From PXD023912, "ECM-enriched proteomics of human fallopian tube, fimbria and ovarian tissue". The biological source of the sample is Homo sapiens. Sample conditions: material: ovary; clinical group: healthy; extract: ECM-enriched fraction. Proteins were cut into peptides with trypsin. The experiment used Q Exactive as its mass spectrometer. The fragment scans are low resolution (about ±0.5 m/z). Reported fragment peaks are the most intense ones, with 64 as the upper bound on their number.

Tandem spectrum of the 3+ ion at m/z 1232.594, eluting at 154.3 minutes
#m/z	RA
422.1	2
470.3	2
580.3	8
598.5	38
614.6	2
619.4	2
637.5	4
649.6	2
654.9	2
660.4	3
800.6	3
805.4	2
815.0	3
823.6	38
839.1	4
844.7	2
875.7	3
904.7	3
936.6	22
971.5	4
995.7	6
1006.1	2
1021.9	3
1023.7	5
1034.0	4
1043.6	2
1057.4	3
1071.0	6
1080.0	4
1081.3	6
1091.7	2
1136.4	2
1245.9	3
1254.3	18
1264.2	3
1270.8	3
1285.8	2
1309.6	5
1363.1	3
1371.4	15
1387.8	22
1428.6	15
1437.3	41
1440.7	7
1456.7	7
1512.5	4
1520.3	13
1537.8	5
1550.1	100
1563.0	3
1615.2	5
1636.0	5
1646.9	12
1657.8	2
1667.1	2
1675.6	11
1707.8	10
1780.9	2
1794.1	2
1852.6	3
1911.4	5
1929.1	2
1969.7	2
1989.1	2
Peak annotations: y5 (598.5); y7 +PQ (823.6); y8 +L (936.6); y19++ (1023.7); y20++ +P[Oxidation] (1080.0); y27++ (1387.8); b15 (1270.8); b17 +P[Oxidation]G (1440.7); b18 +P (1537.8); b31++ (1437.3); b35++ (1646.9); y7-H2O (805.4); b31-H2O++ or b31-NH3++ (1428.6); y31++ or b33++ (1550.1); b20 or y15 (1707.8)
Assignment: TGDAGPVGPP[Oxidation]GPPGPP[Oxidation]GPP[Oxidation]GPPSAGFDFSFLPQPPQEK
Match probability: 25%
Competing matches: TGDAGPVGP[Oxidation]PGPP[Oxidation]GPPGPP[Oxidation]GPPSAGFDFSFLPQPPQEK (confidence 5%)
These differ only in where the modification sits.
Precursor neutral mass: 3694.760 Da